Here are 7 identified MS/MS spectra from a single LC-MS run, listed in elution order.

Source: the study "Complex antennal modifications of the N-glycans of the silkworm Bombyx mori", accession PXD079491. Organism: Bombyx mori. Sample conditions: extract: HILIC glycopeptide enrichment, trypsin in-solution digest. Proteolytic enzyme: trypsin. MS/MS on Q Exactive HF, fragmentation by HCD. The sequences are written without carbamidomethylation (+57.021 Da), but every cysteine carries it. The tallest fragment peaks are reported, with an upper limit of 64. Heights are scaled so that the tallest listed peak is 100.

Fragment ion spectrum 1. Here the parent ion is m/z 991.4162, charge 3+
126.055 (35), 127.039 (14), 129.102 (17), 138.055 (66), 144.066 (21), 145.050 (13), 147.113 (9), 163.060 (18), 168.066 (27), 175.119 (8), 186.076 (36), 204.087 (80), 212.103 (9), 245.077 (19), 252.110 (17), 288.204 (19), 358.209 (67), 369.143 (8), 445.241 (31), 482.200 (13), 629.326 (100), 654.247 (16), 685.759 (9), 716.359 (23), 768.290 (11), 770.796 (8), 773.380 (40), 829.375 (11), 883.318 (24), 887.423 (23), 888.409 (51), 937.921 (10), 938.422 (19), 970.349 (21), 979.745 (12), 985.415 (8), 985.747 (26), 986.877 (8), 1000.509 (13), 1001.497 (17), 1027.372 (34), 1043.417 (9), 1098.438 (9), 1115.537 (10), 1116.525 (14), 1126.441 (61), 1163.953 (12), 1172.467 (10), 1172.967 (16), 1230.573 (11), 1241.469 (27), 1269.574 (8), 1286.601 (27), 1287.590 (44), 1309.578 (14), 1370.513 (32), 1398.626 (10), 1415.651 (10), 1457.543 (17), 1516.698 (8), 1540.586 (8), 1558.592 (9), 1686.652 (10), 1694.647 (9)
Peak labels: y(1) = 147.113, y(3) = 358.209, y(4) = 445.241, y(6) = 629.326, y(7) = 716.359, y(8) = 773.380, y(9) = 887.423, y(10) = 1000.509, y(11) = 1115.537, y(13) = 1286.601, b(2) = 252.110, b(4) = 482.200, b(6) = 654.247, b(7) = 768.290, b(8) = 883.318, b(9) = 970.349, b(10) = 1027.372, b(11) = 1126.441, b(12) = 1241.469, b(13) = 1370.513, b(13)^2 = 685.759, b(14) = 1457.543, b(15) = 1558.592, b(16) = 1686.652, b(19)^2 = 986.877, b(20)^2 = 1043.417, b(23)^2 = 1172.467, y(1)-18 = 129.102, y(13)-17 = 1269.574, b(15)-18 = 1540.586, b(15)-18^2 = 770.796, b(23)-17^2 = 1163.953, parent-18^3 = 985.415, parent-17^3 = 985.747, int PN = 212.103, int DE = 245.077, b(23)^2 M+1 = 1172.967
Putative peptide: HNTEGDNDSGVDESTQGNDLNGSPSSPNK [0.99]
Modified residues: none; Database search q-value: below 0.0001; Protein match: Microtubule-associated protein (100302034, A0A8R2LV32)

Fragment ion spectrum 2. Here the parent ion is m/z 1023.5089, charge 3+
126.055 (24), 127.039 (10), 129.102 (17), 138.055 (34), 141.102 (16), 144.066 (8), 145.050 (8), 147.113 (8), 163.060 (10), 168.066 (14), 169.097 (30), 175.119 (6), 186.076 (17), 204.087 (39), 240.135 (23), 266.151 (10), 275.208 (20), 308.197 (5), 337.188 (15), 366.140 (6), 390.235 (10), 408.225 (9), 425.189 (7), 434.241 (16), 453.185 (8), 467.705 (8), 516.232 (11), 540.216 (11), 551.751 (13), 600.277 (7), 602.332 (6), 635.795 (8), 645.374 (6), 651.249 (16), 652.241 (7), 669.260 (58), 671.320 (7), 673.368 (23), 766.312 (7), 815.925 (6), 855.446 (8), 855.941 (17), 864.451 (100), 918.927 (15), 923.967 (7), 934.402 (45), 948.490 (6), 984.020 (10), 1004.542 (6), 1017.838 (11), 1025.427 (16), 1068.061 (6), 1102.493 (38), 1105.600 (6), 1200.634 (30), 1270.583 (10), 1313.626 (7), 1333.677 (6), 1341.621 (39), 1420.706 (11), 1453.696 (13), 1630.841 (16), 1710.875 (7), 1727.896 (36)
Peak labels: y(1) = 147.113, y(2) = 275.208, y(3) = 390.235, y(9) = 1004.542, y(12) = 1333.677, y(13) = 1420.706, y(15) = 1630.841, y(15)^2 = 815.925, y(16) = 1727.896, y(16)^2 = 864.451, y(19)^2 = 984.020, y(21)^2 = 1068.061, y(24)^2 = 1200.634, b(4) = 453.185, b(5) = 540.216, b(6) = 669.260, b(7) = 766.312, b(9) = 934.402, b(9)^2 = 467.705, b(10)^2 = 516.232, b(11) = 1102.493, b(11)^2 = 551.751, b(12)^2 = 600.277, b(13) = 1270.583, b(13)^2 = 635.795, b(14) = 1341.621, b(14)^2 = 671.320, y(1)-18 = 129.102, y(16)-17 = 1710.875, y(16)-18^2 = 855.446, y(16)-17^2 = 855.941, b(6)-18 = 651.249, a(4) = 425.189, a(14) = 1313.626, parent-17^3 = 1017.838, int PA-28 = 141.102, int PA = 169.097, int APA = 240.135, int PPA = 266.151, int PPL = 308.197, int PAPA = 337.188, int PAPAA = 408.225, int PPAPA = 434.241
Putative peptide: SNNHSEPPAPAPAAPPLSNNTTANNTIDKK [0.99]
Modified residues: none; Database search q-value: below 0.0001

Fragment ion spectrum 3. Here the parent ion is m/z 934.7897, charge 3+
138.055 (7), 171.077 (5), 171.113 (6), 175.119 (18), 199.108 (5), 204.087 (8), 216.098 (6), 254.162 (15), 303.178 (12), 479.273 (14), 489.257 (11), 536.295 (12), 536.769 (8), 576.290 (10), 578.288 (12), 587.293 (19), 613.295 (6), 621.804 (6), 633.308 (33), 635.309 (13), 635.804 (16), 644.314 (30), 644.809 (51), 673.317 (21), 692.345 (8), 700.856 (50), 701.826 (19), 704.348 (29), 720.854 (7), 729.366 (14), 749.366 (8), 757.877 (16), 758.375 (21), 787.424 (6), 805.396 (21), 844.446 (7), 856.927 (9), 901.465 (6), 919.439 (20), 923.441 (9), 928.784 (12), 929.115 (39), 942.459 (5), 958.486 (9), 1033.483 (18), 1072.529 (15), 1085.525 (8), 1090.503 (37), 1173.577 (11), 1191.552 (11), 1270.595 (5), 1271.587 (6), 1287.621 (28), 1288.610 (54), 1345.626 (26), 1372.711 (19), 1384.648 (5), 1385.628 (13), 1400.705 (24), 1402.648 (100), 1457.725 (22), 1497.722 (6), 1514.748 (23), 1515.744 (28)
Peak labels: y(1) = 175.119, y(2) = 303.178, y(3) = 489.257, y(4) = 576.290, y(5) = 633.308, y(6) = 704.348, y(7) = 805.396, y(8) = 919.439, y(9) = 1033.483, y(10) = 1090.503, y(11) = 1191.552, y(12) = 1288.610, y(12)^2 = 644.809, y(13) = 1345.626, y(13)^2 = 673.317, y(14) = 1402.648, y(14)^2 = 701.826, y(15) = 1515.744, y(15)^2 = 758.375, b(2) = 254.162, b(4) = 479.273, b(5) = 536.295, b(8) = 787.424, b(9) = 844.446, b(10) = 901.465, b(11) = 958.486, b(12) = 1072.529, b(12)^2 = 536.769, b(13) = 1173.577, b(13)^2 = 587.293, b(14) = 1287.621, b(14)^2 = 644.314, b(15) = 1400.705, b(15)^2 = 700.856, b(16) = 1457.725, b(16)^2 = 729.366, b(17) = 1514.748, b(17)^2 = 757.877, b(19)^2 = 856.927, b(21)^2 = 942.459, b(24)^2 = 1085.525, y(12)-17 = 1271.587, y(14)-18 = 1384.648, y(14)-17 = 1385.628, b(13)-18^2 = 578.288, b(14)-17 = 1270.595, b(14)-18^2 = 635.309, b(14)-17^2 = 635.804, b(15)-17^2 = 692.345, b(16)-17^2 = 720.854, b(17)-17 = 1497.722, b(17)-17^2 = 749.366, a(15) = 1372.711, parent-18^3 = 928.784, parent-17^3 = 929.115, int IG = 171.113, int PT = 199.108, int NT = 216.098
Putative peptide: RPPQGPPGGGGNTNIGGPTGNNTAGSWQR [0.99]
Modified residues: none; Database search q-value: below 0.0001; Protein match: Uncharacterized protein (A0A8R1WHV7)

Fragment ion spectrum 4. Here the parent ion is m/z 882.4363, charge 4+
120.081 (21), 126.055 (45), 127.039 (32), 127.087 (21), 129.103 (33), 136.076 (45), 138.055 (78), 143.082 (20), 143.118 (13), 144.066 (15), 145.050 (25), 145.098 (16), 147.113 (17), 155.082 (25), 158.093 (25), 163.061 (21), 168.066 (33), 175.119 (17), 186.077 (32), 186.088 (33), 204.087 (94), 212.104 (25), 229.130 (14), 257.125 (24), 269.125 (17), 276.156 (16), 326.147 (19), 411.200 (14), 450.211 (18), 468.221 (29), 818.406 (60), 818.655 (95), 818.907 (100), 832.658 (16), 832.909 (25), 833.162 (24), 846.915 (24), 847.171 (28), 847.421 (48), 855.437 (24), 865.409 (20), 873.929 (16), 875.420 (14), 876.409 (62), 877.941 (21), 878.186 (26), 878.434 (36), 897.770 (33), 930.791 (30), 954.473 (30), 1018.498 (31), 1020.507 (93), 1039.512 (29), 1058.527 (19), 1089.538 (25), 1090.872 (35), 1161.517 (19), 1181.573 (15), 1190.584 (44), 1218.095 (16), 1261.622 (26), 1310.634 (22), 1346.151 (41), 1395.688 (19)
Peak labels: y(1) = 147.113, y(2) = 276.156, y(8) = 855.437, y(9) = 1018.498, y(10) = 1089.538, y(11) = 1190.584, y(12) = 1261.622, y(24)^2 = 1218.095, y(26)^2 = 1310.634, y(27)^2 = 1346.151, y(27)^3 = 897.770, y(28)^2 = 1395.688, y(28)^3 = 930.791, y(29)^3 = 954.473, y(31)^3 = 1020.507, y(32)^3 = 1039.512, y(33)^3 = 1058.527, y(34)^3 = 1090.872, y(35)^4 = 832.658, y(36)^4 = 846.915, b(2) = 143.082, b(4) = 257.125, b(6) = 411.200, b(7) = 468.221, y(1)-18 = 129.103, b(7)-18 = 450.211, a(4) = 229.130, parent-17^4 = 878.186, int GP-28 = 127.087, int GP = 155.082, int AN-28 = 158.093, int AN = 186.088, int GGP = 212.104, int GGPG = 269.125, int TSH = 326.147, imm. Y = 136.076, y(35)^4 M+1 = 832.909, y(35)^4 M+2 = 833.162, y(36)^4 M+1 = 847.171, y(36)^4 M+2 = 847.421, parent-17^4 M+1 = 878.434
Putative peptide: AAGGPGGPTAVANAYSTGRGGVATSHATAYGGPRPDEK [0.90]
Modified residues: none; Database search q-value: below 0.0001; Protein match: Cuticle protein (101746215, A0A8R1WLL5)

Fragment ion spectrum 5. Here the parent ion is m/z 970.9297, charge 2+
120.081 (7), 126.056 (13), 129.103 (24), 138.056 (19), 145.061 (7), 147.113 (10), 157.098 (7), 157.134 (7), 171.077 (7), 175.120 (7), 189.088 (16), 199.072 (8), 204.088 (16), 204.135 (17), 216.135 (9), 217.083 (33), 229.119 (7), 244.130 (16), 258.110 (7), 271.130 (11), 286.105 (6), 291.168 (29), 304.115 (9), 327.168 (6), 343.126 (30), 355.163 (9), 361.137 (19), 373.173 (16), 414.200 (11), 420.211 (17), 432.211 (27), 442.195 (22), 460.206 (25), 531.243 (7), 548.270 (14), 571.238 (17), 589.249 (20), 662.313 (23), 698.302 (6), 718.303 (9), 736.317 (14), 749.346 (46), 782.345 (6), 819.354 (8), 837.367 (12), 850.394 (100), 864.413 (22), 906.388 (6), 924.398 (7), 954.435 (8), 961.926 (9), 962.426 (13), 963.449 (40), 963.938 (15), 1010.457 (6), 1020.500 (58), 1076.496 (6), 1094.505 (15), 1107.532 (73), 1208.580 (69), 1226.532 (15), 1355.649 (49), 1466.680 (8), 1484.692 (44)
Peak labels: y(1) = 175.120, y(6) = 782.345, y(8) = 1010.457, y(10) = 1226.532, b(2) = 258.110, b(6)-17 = 698.302, parent-18^2 = 961.926, parent-17^2 = 962.426
Putative peptide: QEETNITDLDDQNYSR [0.90]
Modified residues: none; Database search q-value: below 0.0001

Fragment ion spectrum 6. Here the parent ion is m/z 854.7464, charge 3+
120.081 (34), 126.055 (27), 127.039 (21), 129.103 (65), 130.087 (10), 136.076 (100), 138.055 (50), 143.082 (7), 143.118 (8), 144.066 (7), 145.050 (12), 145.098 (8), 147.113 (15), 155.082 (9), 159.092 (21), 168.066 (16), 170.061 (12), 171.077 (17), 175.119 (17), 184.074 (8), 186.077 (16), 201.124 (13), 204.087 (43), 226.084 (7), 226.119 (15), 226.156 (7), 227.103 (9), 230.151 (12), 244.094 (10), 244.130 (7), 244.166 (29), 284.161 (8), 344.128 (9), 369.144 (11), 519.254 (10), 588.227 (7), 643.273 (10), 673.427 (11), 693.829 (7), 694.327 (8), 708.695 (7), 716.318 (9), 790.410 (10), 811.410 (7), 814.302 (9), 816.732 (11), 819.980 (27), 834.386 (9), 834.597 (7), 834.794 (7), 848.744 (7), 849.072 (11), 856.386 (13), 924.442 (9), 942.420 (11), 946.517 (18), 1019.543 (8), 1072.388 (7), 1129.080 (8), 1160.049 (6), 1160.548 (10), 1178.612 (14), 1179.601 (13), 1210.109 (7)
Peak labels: y(1) = 147.113, y(2) = 244.166, y(6) = 673.427, y(10) = 1178.612, b(2) = 244.130, b(5) = 588.227, b(6) = 716.318, b(8) = 942.420, b(11)^2 = 643.273, y(1)-18 = 129.103, y(1)-17 = 130.087, y(2)-18 = 226.156, b(2)-18 = 226.119, b(2)-17 = 227.103, b(3)-18^2 = 171.077, parent-18^3 = 848.744, parent-17^3 = 849.072, int PMD = 344.128, imm. F = 120.081
Putative peptide: DKDNDKPEPMDVDENFSITKPK [0.90]
Modified residues: none; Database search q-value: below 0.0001

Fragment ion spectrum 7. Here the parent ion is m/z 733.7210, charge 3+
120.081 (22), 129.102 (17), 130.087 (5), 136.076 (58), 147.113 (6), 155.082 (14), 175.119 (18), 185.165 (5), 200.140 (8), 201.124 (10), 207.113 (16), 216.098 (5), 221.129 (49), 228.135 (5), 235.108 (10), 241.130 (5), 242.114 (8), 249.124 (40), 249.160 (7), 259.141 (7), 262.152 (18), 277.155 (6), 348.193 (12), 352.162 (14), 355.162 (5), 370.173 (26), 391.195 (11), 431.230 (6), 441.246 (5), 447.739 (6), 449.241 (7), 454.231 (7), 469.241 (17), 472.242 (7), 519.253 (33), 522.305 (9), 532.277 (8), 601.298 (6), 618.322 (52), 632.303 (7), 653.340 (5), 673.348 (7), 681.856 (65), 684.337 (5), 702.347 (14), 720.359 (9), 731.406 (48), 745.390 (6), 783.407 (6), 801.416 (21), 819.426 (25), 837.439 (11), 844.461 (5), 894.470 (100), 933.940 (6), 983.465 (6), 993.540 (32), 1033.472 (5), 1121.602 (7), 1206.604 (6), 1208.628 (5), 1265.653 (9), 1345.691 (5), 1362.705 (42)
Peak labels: y(1) = 175.119, y(2) = 262.152, y(3) = 391.195, y(4) = 519.253, y(5) = 618.322, y(6) = 731.406, y(7) = 894.470, y(7)^2 = 447.739, y(8) = 993.540, y(9) = 1121.602, y(10) = 1208.628, y(11) = 1265.653, y(12) = 1362.705, y(12)^2 = 681.856, b(2) = 249.124, b(3) = 348.193, b(4) = 449.241, b(8) = 837.439, b(12) = 1206.604, y(5)-17 = 601.298, y(12)-17^2 = 673.348, b(4)-18 = 431.230, b(5)-18 = 532.277, b(7)-18 = 720.359, b(8)-18 = 819.426, a(2) = 221.129, int PG = 155.082, int QV-28 = 200.140, int VT = 201.124, int SQ = 216.098, int QV = 228.135, int PGS = 242.114, int YL-28 = 249.160, int YL = 277.155, int PGSQ = 370.173, int PGSQV = 469.241, int PGSQVY = 632.303, imm. F = 120.081, imm. Y = 136.076
Putative peptide: TFVTTSTVPGSQVYLVQESR [0.99]
Modified residues: none; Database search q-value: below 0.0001